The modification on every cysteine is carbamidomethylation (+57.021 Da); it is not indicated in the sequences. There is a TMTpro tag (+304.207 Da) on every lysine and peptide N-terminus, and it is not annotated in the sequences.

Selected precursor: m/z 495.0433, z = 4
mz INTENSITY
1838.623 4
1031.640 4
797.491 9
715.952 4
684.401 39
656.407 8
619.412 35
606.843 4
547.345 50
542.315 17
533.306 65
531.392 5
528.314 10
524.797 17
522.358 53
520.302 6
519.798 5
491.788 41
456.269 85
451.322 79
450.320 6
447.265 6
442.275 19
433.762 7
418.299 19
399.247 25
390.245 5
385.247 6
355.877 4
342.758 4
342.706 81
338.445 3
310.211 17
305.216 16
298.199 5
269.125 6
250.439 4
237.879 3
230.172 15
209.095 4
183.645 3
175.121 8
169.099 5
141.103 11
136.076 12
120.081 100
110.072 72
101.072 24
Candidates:
  IEHLNATFQPAK (0.99)
Theoretical neutral mass: 1976.1340 Da; Precursor error: +5.1 ppm; Share of listed intensity explained: 84%; Cleavages seen: 10 of 11; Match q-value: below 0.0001; Source protein: ArfGAP with dual PH domains 1 (Adap1, E9PY16); Protein positions: 177-188; Order not fixed by the main ion series: F8-Q9
Interpreted peaks:
451.32 → y1
522.36 → y2
619.41 → y3
310.21 → y3^2+
418.30 → b1
547.35 → b2
684.40 → b3
342.71 → b3^2+
797.49 → b4
399.25 → b4^2+
456.27 → b5^2+
491.79 → b6^2+
542.32 → b7^2+
390.25 → b4-H2O^2+
447.27 → b5-H2O^2+
533.31 → b7-H2O^2+
606.84 → b8-H2O^2+
656.41 → a3
141.10 → internal PA-CO
169.10 → internal PA
101.07 → imm(Q)
110.07 → imm(H)
120.08 → imm(F)
305.22 → intact tag

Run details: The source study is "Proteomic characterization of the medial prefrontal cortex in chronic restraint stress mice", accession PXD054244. The sample was sourced from Mus musculus. Conditions of this sample: material: medial prefrontal cortex. enzyme=trypsin. Run on Orbitrap Fusion Lumos.